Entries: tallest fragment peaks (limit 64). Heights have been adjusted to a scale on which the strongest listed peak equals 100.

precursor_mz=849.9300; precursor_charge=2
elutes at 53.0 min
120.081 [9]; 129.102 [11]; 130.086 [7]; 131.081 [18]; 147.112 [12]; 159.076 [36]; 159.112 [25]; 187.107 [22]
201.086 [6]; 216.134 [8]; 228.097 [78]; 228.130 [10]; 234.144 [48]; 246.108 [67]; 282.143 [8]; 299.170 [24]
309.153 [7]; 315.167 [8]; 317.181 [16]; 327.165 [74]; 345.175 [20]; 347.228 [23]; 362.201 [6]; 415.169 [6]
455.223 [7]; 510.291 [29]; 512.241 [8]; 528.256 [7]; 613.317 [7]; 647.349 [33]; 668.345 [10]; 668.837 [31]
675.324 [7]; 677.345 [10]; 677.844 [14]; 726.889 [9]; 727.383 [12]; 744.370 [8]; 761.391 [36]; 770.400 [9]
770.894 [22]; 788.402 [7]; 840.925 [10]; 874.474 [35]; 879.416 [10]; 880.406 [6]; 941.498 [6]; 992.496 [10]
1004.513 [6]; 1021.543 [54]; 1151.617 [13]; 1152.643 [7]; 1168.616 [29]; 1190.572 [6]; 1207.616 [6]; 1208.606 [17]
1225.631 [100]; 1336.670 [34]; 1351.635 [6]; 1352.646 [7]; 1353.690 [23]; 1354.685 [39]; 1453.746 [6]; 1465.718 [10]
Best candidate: SASVQGFFLNHYLSK selected as M+1
Assignment confidence: 70%
Runners-up: SASVQ(deam)GFFLNHYLSK, 20%
The extra dalton could be deamidation or an isotope peak.
Protein match: Prostaglandin reductase 3 (PTGR3, Q8N4Q0)
Protein positions: 297-311
Organism: Homo sapiens
Precursor neutral mass: 1697.845 Da (M+1 peak)
Fragment matches (best match): 1225.63 [y10]; 228.10 [b3-H2O]; 327.17 [b4-H2O]; 246.11 [b3]; 1021.54 [y8]; 234.14 [y2]; 1354.69 [y11 M+1]; 761.39 [y6]; 159.08 [b2]; 874.47 [y7]; 1336.67 [y11-NH3]; 647.35 [y5]; 668.84 [y11-NH3(2+)]; 510.29 [y4]; 1168.62 [y9]; 159.11 [int. SV-CO]; 1353.69 [y11]; 347.23 [y3]; 770.89 [y13(2+) M+1]; 187.11 [int. SV]; 345.18 [b4]; 131.08 [a2]; 1208.61 [y10-NH3]; 317.18 [a4]; 677.84 [y11(2+) M+1]; 147.11 [y1]; 129.10 [y1-H2O]; 677.35 [y11(2+)]; 840.93 [p-NH3(2+)]; 668.35 [y11-H2O(2+)]; 770.40 [y13(2+)]; 120.08 [imm. F]; 726.89 [y12(2+)]; 315.17 [int. SVQ]; 216.13 [y2-H2O]; 744.37 [y6-NH3]; 512.24 [b6-H2O]; 1352.65 [b12 M+1]; 613.32 [y10(2+)]; 528.26 [int. LNHY]; 130.09 [y1-NH3]; 455.22 [b5-H2O]; 1207.62 [y10-H2O]; 415.17 [int. NHY]; 1351.64 [b12]; 1004.51 [y8-NH3]

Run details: Source species: Homo sapiens. Digested with trypsin. Fragmentation mode: HCD.